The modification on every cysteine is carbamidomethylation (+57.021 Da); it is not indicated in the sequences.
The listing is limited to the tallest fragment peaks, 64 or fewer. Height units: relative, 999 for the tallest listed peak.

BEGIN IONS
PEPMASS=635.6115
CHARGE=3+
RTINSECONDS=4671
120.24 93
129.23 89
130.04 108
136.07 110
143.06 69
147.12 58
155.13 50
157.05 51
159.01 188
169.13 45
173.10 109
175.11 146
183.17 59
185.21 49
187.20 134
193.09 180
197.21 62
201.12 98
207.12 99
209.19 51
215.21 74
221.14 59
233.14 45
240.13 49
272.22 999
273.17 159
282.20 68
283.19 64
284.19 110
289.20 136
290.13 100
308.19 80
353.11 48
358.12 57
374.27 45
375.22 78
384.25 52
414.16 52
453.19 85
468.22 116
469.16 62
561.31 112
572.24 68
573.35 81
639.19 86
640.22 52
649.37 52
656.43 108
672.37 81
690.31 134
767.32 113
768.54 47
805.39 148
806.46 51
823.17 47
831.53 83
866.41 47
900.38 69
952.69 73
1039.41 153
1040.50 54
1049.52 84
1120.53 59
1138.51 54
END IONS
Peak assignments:
175.11 → y1 +R
375.22 → y3 +AE
561.31 → y4 +W
690.31 → y5 +E
805.39 → y6 +D
1039.41 → y8 +SF
1138.51 → y9 +V
209.19 → b2 +AH
453.19 → b4 +DE
639.19 → b5 +W
767.32 → b6 +Q
384.25 → b6(2+)
866.41 → b7 +V
157.05 → y1-H2O
358.12 → y3-NH3
1120.53 → y9-H2O
159.01 → imm W
806.46 → y6+i
1040.50 → y8+i
Candidate: AHDEWQVSFDEWAER (confidence 99%)
Mods: none; Elemental formula: C85H113N23O28; Calculated monoisotopic mass: 1903.8125 Da; Explained intensity: 28%; Taxon: Mycolicibacterium smegmatis; Observed mass: 1903.813 Da

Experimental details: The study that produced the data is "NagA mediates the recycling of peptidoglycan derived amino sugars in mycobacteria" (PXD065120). Taxon: Mycolicibacterium smegmatis. Sample conditions: material: whole cells; medium: Middlebrook 7H9; time: mid-exponential phase (OD600 0.8); genotype: wild type. Enzyme used for proteolysis: trypsin. The experiment used Orbitrap Fusion as its mass spectrometer. MS2 resolution: low (0.5 m/z tolerance).